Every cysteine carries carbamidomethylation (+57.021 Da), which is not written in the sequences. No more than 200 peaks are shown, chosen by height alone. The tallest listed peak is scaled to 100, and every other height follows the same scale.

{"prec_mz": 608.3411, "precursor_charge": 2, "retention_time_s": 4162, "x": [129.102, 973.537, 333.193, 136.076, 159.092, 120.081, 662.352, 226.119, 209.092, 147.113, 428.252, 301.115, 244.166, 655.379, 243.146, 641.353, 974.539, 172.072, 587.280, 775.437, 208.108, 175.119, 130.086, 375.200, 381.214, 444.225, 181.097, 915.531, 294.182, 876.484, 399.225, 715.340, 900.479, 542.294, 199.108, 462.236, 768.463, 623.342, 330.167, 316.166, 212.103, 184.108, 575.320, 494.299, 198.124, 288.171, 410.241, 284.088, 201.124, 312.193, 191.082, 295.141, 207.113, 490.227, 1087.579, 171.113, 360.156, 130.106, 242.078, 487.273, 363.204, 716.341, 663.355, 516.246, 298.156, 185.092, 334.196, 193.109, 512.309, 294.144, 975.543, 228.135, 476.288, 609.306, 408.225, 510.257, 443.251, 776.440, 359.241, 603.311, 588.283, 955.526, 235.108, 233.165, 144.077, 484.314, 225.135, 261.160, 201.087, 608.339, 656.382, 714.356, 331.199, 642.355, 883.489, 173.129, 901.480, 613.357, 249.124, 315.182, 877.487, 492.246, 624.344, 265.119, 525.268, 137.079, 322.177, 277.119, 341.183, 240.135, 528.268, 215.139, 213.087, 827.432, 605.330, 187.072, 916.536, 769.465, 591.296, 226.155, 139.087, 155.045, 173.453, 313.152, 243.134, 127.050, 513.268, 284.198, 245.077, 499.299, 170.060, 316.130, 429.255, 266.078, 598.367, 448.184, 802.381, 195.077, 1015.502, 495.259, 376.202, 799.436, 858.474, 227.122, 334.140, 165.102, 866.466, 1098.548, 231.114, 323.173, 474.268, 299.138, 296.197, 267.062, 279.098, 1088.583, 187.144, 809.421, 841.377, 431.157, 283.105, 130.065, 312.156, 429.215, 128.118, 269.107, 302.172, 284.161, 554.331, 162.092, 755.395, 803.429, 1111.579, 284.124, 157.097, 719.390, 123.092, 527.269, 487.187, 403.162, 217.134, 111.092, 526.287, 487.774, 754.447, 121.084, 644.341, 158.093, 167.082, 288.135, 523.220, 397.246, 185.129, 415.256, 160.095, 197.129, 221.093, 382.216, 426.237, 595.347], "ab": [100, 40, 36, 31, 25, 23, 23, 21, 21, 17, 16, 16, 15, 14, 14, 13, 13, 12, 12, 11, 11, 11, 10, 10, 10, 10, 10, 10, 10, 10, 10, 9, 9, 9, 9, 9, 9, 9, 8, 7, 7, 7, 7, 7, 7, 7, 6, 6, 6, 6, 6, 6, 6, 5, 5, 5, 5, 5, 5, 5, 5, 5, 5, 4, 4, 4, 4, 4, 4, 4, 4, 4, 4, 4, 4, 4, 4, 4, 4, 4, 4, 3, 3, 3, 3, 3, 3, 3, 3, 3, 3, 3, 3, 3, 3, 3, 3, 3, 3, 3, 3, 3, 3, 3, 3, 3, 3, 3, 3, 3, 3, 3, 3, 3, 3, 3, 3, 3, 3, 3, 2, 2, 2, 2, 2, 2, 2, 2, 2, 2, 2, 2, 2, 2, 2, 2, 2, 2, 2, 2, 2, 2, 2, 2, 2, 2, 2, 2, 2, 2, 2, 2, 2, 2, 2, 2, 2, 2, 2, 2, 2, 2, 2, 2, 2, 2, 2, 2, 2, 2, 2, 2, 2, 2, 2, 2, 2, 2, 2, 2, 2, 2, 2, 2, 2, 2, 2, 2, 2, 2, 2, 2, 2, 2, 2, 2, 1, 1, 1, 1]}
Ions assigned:
147.113	y1+
333.193	y2+
462.236	y3+
575.320	y4+
662.352	y5+
775.437	y6+
876.484	y7+
973.537	y8+
487.273	y8++
1087.579	y9+
243.146	b2+
554.331	b5+
754.447	b7+
883.489	b8+
129.102	y1-H2O+
130.086	y1-NH3+
315.182	y2-H2O+
316.166	y2-NH3+
444.225	y3-H2O+
644.341	y5-H2O+
858.474	y7-H2O+
955.526	y8-H2O+
225.135	b2-H2O+
226.119	b2-NH3+
323.173	b3-NH3+
866.466	b8-NH3+
526.287	b9-H2O++
608.339	precursor++
284.161	TIS-H2O internal
294.182	PTI-H2O internal
295.141	NPT-H2O internal
302.172	TIS internal
312.156	SLE-H2O internal
312.193	PTI internal
313.152	NPT internal
330.167	SLE internal
399.225	PTIS internal
415.256	TISL internal
426.237	NPTI internal
429.215	LEW internal
443.251	ISLE internal
512.309	PTISL internal
516.246	SLEW internal
641.353	PTISLE internal
159.092	imm(W)
130.106	y1-H2O+ M+1
160.095	imm(W) M+1
227.122	b2-NH3+ M+1
334.196	y2+ M+1
487.774	y8++ M+1
642.355	PTISLE internal M+1
663.355	y5+ M+1
776.440	y6+ M+1
877.487	y7+ M+1
974.539	y8+ M+1
975.543	y8+ M+2
1088.583	y9+ M+1
Likeliest peptide: KNPTISLEWK (prob. 0.99)
Modifications: none
Formula: C56H90N14O16
Precursor mass error: +1.4 ppm
Matched intensity: 45%
Bonds covered: 9 of 9
Source protein: RNA-binding protein, YhbY family (HMPREF0397_1142, D5RD57)
Observed mass: 1214.668 Da
Order not shown by the fragments: none
Looks chimeric with: NGEFILNPSPK, charge 2, m/z 608.32; its peaks: b2+ 172.072, y2+ 244.166, b3+ 301.115, y3+ 331.199, y4+ 428.252, b4+ 448.184, y5+ 542.294, y6+ 655.379, y7+ 768.463, y8+ 915.531

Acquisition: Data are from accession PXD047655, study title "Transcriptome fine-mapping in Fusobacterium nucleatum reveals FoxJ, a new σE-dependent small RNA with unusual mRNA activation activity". The sample was prepared from Fusobacterium nucleatum subsp. nucleatum ATCC 23726. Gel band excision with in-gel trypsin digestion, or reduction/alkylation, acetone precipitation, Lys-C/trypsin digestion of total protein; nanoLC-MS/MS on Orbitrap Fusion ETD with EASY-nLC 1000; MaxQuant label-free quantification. Recorded for this sample: strain: ATCC 23726; material: cells; genome: NZ_CP028109.1. Peptides were produced with trypsin as the protease. Instrument = Orbitrap Fusion; fragmentation = HCD.